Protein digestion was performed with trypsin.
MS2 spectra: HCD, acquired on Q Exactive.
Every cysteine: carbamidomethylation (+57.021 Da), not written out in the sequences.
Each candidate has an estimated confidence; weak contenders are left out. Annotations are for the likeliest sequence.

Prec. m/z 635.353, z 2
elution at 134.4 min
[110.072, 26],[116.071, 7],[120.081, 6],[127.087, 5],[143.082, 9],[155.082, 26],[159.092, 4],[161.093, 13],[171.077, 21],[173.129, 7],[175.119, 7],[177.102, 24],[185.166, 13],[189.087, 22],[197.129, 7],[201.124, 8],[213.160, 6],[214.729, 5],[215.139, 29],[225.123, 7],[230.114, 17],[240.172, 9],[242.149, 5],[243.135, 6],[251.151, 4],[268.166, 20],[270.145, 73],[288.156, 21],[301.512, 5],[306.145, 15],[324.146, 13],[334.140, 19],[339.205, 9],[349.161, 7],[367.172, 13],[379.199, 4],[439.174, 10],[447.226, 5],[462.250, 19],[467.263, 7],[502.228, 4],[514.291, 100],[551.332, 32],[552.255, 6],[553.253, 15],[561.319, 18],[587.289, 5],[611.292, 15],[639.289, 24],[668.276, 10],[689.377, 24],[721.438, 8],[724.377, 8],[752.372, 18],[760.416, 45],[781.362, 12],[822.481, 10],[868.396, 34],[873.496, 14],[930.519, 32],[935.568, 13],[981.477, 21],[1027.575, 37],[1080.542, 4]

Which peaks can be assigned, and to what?
y_1 at 175.119, y_4 at 462.250, y_5 at 561.319, y_6 at 689.377, y_7 at 760.416, y_8 at 873.496, y_9 at 930.519, y_10 at 1027.575, y_10++ at 514.291, b_2 at 243.135, b_2-H2O at 225.123, b_4-H2O at 379.199, a_2 at 215.139, internal-GLA at 242.149, internal-LPG at 268.166, internal-PGLA at 339.205, internal-PGLAQ at 467.263

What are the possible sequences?
ELPGLAQVGVMR
P(correct): 99%

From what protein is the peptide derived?
General transcription factor IIH subunit 4 (A0A8V0X4X9, Gallus gallus), residues 46 to 57.

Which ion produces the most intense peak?
The ion y_10++ accounts for m/z 514.291: the last 10 residues (PGLAQVGVMR), charge 2+.

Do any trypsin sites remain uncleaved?
None.